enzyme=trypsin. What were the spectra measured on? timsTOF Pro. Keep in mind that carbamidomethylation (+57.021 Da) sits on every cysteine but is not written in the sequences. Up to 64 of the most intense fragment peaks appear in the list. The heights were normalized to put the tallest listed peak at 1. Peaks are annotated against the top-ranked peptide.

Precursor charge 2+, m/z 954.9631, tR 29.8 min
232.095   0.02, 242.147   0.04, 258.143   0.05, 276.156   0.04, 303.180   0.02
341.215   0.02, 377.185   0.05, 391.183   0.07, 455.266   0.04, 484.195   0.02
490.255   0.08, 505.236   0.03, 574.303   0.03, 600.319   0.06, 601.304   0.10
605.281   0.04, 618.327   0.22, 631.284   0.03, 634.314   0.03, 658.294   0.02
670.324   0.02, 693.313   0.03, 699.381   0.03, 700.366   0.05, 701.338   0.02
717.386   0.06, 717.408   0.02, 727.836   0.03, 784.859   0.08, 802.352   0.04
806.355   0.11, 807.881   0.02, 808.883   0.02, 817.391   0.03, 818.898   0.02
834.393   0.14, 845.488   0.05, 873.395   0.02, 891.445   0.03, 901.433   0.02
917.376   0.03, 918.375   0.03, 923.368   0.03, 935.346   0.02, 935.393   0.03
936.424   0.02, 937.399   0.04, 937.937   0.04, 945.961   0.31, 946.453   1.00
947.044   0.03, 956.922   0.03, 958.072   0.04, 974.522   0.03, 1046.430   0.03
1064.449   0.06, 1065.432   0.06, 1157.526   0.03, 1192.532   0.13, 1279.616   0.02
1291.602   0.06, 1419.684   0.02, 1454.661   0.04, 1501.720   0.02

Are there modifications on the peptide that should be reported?
Modifications to report: none.

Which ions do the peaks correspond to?
y2 +EK (276.156) | y3 +D (391.183) | y4 +V (490.255) | y5 +D (605.281) | y7 +NS (806.355) | y8 +E (935.393) | y9 +E (1064.449) | y10 +K (1192.532) | y11 +V (1291.602) | y12 +Y (1454.661) | y12++ (727.836) | b4 (455.266) | b5 +Y (618.327) | b6 +V (717.386) | b7 +K (845.488) | b8 +E (974.522) | b12 (1419.684) | b14++ +VD (817.391) | y2-H2O (258.143) | y8-H2O (917.376) | y8-NH3 (918.375) | y9-H2O (1046.430) | b5-H2O (600.319) | b5-NH3 (601.304) | b6-H2O (699.381) | b6-NH3 (700.366) | b12-H2O++ (701.338) | b13-NH3 (1501.720) | b14-NH3++ (808.883) | b15-NH3++ (873.395) | p-H2O++ (945.961) | p-NH3++ (946.453)

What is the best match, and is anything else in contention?
QVVQYVKEENSDVDEK (prob. 99%)

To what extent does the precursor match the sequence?
Calc. m/z 954.9629, error +0.2 ppm.

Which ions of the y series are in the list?
y2, y3, y4, y5, y7, y8, y9, y10, y11 and y12.

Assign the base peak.
The peak at m/z 946.453 comes from p-NH3++, that is, the whole peptide after loss of ammonia.

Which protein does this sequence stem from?
3'(2'),5'-bisphosphate nucleotidase (EDS130_LOCUS18290, A0A814LM65, Adineta ricciae), residues 84 to 99.